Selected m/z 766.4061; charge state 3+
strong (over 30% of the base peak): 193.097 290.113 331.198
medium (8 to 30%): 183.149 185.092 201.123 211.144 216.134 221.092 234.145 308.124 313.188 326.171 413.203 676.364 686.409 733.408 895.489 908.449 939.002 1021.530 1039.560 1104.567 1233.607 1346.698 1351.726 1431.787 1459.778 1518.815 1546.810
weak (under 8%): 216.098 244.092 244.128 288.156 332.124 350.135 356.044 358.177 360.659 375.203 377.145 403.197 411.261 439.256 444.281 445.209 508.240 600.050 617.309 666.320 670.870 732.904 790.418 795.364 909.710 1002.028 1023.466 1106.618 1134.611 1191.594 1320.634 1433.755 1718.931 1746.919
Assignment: GYSLSPLDIPERPADELLPSK
Assignment confidence: almost certain, 99%
Next best: none found
Share of listed intensity explained: 66%
Cleavages seen: 11 of 20
Species: Chlorobaculum tepidum
Stretches of unproven order: G1-Y2, P6-L7, P10-D15, E16-L17, S20-K21
Assigned peaks: int(PL-CO) at 183.149, int(SP) at 185.092, a2 at 193.097, int(SL) at 201.123, int(PL) at 211.144, y2-H2O at 216.134, b2 at 221.092, y2 at 234.145, int(SLS) at 288.156, b3-H2O at 290.113, b3 at 308.124, y3-H2O at 313.188, int(PLD) at 326.171, y3 at 331.198, b4-H2O at 403.197, int(LSPL) at 411.261, int(SPLD) at 413.203, int(PLDI) at 439.256, y4 at 444.281, b5 at 508.240, int(PERPAD) at 666.320, y12++ at 676.364, y6 at 686.409, y13++ at 732.904, y13++ iso1 at 733.408, y14++ at 790.418, y16++ at 895.489, y17++ at 939.002, y12 at 1351.726

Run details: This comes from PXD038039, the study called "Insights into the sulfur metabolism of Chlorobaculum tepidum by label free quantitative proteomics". Biological source: Chlorobaculum tepidum TLS. Conditions of this sample: material: whole cell lysate; time: 40 hours post incubation. Enzyme: trypsin. Fragmentation | HCD.